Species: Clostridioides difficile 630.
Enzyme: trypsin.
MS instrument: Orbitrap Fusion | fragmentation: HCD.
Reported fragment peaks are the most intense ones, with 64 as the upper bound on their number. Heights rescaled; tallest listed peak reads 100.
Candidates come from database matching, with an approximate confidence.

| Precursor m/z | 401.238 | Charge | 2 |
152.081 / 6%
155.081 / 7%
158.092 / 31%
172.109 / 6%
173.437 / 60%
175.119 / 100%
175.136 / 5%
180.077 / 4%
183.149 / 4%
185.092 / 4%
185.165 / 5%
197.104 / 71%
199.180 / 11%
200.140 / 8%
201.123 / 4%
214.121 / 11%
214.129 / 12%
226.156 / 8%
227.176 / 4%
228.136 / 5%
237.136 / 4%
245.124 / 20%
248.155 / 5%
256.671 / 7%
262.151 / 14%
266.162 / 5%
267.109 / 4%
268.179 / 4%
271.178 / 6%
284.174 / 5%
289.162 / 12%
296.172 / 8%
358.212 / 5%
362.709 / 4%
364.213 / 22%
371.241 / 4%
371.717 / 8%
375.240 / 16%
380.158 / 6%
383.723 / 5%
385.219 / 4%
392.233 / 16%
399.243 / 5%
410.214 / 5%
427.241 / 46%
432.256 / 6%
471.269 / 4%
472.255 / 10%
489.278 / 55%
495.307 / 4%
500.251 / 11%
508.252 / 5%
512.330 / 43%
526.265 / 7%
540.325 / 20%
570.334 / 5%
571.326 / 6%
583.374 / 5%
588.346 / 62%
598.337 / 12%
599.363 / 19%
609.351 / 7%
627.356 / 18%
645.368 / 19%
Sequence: GRVNLSR
Probability correct: 95%
Modifications: none | Formula: C32H60N14O10 | Monoisotopic mass: 800.4617 Da | Explained intensity: 68% | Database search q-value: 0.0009 | Protein: Polyribonucleotide nucleotidyltransferase (pnp, Q18BI4) | Position in protein: 685-691 | Species: Clostridioides difficile | Precursor neutral mass: 800.461 Da
Annotation:
152.081 / 6% [unknown]
155.081 / 7% [unknown]
158.092 / 31% [y1-NH3]
172.109 / 6% [unknown]
173.437 / 60% [unknown]
175.119 / 100% [y1]
175.136 / 5% [unknown]
180.077 / 4% [unknown]
183.149 / 4% [unknown]
185.092 / 4% [unknown]
185.165 / 5% [unknown]
197.104 / 71% [b2-NH3]
199.180 / 11% [unknown]
200.140 / 8% [int(NL-CO)]
201.123 / 4% [int(LS)]
214.121 / 11% [b4^2]
214.129 / 12% [b2]
226.156 / 8% [unknown]
227.176 / 4% [unknown]
228.136 / 5% [int(NL)]
237.136 / 4% [unknown]
245.124 / 20% [y2-NH3]
248.155 / 5% [unknown]
256.671 / 7% [unknown]
262.151 / 14% [y2]
266.162 / 5% [unknown]
267.109 / 4% [unknown]
268.179 / 4% [unknown]
271.178 / 6% [unknown]
284.174 / 5% [unknown]
289.162 / 12% [unknown]
296.172 / 8% [b3-NH3]
358.212 / 5% [y3-NH3]
362.709 / 4% [unknown]
364.213 / 22% [y6-NH3^2]
371.241 / 4% [unknown]
371.717 / 8% [unknown]
375.240 / 16% [unknown]
380.158 / 6% [unknown]
383.723 / 5% [unknown]
385.219 / 4% [unknown]
392.233 / 16% [parent-H2O^2]
399.243 / 5% [a4]
410.214 / 5% [b4-NH3]
427.241 / 46% [b4]
432.256 / 6% [unknown]
471.269 / 4% [y4-H2O]
472.255 / 10% [y4-NH3]
489.278 / 55% [y4]
495.307 / 4% [unknown]
500.251 / 11% [unknown]
508.252 / 5% [unknown]
512.330 / 43% [a5]
526.265 / 7% [unknown]
540.325 / 20% [b5]
570.334 / 5% [y5-H2O]
571.326 / 6% [unknown]
583.374 / 5% [unknown]
588.346 / 62% [y5]
598.337 / 12% [unknown]
599.363 / 19% [a6]
609.351 / 7% [b6-H2O]
627.356 / 18% [b6]
645.368 / 19% [unknown]